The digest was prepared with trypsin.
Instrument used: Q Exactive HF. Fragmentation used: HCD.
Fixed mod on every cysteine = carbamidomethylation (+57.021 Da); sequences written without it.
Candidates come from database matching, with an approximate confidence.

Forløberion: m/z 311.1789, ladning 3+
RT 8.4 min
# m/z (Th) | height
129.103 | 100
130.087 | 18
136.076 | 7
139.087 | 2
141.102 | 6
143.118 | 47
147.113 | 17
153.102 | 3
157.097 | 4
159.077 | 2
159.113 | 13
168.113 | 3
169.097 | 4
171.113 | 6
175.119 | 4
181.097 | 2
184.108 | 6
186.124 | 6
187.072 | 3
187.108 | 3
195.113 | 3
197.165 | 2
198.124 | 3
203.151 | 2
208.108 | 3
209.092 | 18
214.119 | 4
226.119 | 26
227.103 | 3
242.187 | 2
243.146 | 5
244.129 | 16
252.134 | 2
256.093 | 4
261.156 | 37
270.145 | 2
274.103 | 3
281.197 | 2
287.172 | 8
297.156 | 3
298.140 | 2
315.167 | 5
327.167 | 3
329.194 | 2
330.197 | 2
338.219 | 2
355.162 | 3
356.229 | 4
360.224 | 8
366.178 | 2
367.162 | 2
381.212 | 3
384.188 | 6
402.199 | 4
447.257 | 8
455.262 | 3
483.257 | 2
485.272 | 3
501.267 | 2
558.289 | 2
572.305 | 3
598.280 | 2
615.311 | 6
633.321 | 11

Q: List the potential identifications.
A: GLKGESVNK
Confidence: secure

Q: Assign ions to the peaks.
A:
129.103	y1-H2O
130.087	y1-NH3
141.102	b3-H2O^2
143.118	a2
147.113	y1
153.102	b2-H2O
159.077	internal-GE-CO
159.113	internal-SV-CO
169.097	internal-SV-H2O
171.113	b2
186.124	internal-KG
187.072	internal-GE
187.108	internal-SV
214.119	internal-VN
242.187	internal-LK
243.146	y2-H2O
244.129	y2-NH3
256.093	internal-GES-H2O
261.156	y2
274.103	internal-GES
281.197	b3-H2O
297.156	internal-KGE-H2O
315.167	internal-KGE
338.219	b4-H2O
356.229	b4
360.224	y3
381.212	y7^2
402.199	internal-KGES
447.257	y4
485.272	b5
558.289	y5-H2O
572.305	b6
615.311	y6-H2O
633.321	y6

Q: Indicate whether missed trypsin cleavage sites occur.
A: 1 skipped, after K3.

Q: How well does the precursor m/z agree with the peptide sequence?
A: The calculated m/z comes out at 311.1784, for an error of +1.5 ppm.

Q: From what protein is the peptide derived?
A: Aldehyde dehydrogenase family 3 member A2 (Aldh3a2, P47740), residues 429 to 437 (shared; other genes: 1).